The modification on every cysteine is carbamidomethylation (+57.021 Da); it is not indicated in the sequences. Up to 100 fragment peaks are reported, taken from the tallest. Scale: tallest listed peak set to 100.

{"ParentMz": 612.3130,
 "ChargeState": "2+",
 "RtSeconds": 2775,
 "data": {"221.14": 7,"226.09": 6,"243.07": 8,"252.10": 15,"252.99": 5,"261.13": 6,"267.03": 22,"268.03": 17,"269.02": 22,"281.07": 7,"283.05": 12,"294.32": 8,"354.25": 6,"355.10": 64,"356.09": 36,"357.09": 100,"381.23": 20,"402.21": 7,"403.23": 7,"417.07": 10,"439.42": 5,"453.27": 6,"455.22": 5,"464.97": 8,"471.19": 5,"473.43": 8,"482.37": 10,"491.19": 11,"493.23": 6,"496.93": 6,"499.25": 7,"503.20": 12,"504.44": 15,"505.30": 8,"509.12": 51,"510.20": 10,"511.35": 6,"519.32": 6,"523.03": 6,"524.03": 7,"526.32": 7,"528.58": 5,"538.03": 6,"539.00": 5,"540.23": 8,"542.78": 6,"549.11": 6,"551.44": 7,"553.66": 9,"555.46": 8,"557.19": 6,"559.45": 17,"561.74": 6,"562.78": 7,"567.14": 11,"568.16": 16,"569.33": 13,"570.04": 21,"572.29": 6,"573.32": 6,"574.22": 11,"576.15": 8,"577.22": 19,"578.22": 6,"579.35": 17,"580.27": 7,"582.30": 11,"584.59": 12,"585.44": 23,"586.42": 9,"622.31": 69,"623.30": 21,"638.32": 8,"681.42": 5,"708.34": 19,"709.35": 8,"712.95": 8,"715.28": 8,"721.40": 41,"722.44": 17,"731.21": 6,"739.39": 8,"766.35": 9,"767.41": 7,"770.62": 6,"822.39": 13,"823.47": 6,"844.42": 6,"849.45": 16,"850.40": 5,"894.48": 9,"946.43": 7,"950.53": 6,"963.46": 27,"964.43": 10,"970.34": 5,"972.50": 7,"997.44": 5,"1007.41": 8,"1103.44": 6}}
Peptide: MENQVLQEAR[+6.0201]
Certainty: confident
Modified residues: a heavy SILAC label on R10
Monoisotopic mass: 1222.6071 Da
Explained intensity: 38%
Bonds covered: 7 of 9
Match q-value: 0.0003
Residues whose order the peaks leave open: M1-E2, A9-R10
Fragment ions:
  243.07 b2-H2O
  252.10 y2
  261.13 b2
  357.09 b3-H2O
  381.23 y3
  482.37 y8 2+
  491.19 y4-H2O
  503.20 b4
  509.12 y4
  510.20 y4 13C
  574.22 a5
  622.31 y5
  623.30 y5 13C
  715.28 b6
  721.40 y6
  722.44 y6 13C
  849.45 y7
  850.40 y7 13C
  946.43 y8-NH3
  963.46 y8
  964.43 y8 13C
  972.50 b8

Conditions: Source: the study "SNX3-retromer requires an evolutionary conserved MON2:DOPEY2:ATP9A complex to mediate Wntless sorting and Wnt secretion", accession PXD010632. The sample comes from Homo sapiens. The sample: strain: RPE-1; material: cell lysate; extract: GFP nanotrap immunoprecipitation; silac channels: GFP (light), GFP-SNX3 (medium), GFP-SNX12 (heavy). Digest: trypsin. Setup: LTQ Orbitrap Velos, CID. Fragment tolerance: 0.5 m/z.